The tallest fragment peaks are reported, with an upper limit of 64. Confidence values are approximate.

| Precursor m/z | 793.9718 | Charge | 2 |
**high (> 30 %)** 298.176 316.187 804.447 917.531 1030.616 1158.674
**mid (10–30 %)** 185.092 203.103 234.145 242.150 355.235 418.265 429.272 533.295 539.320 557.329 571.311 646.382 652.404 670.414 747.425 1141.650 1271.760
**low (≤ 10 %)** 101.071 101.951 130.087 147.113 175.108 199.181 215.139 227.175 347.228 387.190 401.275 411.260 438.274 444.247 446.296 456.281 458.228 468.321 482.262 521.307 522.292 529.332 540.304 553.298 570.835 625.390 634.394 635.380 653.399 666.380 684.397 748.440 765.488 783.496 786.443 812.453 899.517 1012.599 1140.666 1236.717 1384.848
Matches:
  TTLLQILGTLDAISK (prob. 99%)
Modifications: none | Chemical formula: C71H127N17O23 | Calculated mass: 1585.9291 Da | Precursor error: -0.0 ppm | Matched intensity: 90% | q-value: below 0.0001 | Source protein: Phosphonate-transporting ATPase (Celly_3006, F0RCU1) | Residues: 41-55 | Measured neutral mass: 1585.929 Da
Labelled peaks: 804.447 y8, 917.531 y9, 298.176 b3-H2O, 1030.616 y10, 1158.674 y11, 316.187 b3, 1271.760 y12, 429.272 b4, 1141.650 y11-NH3, 557.329 b5, 670.414 b6, 234.145 y2, 185.092 b2-H2O, 355.235 int(LLQ), 203.103 b2, 539.320 b5-H2O, 747.425 y7, 242.150 int(LQ), 418.265 y4, 533.295 y5, 652.404 b6-H2O, 646.382 y6, 401.275 a4, 411.260 b4-H2O, 570.835 y11-H2O 2+, 468.321 int(LLQI), 175.108 a2, 899.517 y9-H2O, 540.304 b5-NH3, 347.228 y3, 1384.848 y13, 786.443 y8-H2O, 227.175 int(LL), 199.181 int(LL-CO), 1012.599 y10-H2O, 456.281 int(TLLQ), 1140.666 y11-H2O, 783.496 b7, 765.488 b7-H2O, 130.087 y1-NH3, 101.071 imm. Q, 147.113 y1, 529.332 a5, 387.190 int(GTLD), 215.139 int(TL)

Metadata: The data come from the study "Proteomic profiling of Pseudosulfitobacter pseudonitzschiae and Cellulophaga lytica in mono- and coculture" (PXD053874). Species listed for the study: Cellulophaga lytica and Pseudosulfitobacter pseudonitzschiae. Conditions of this sample: material: cells from agar colonies; medium: RMAR agar (1.2% agar). The digesting enzyme was trypsin. The fragmentation method was HCD, and the measurements were made on Orbitrap Exploris 480.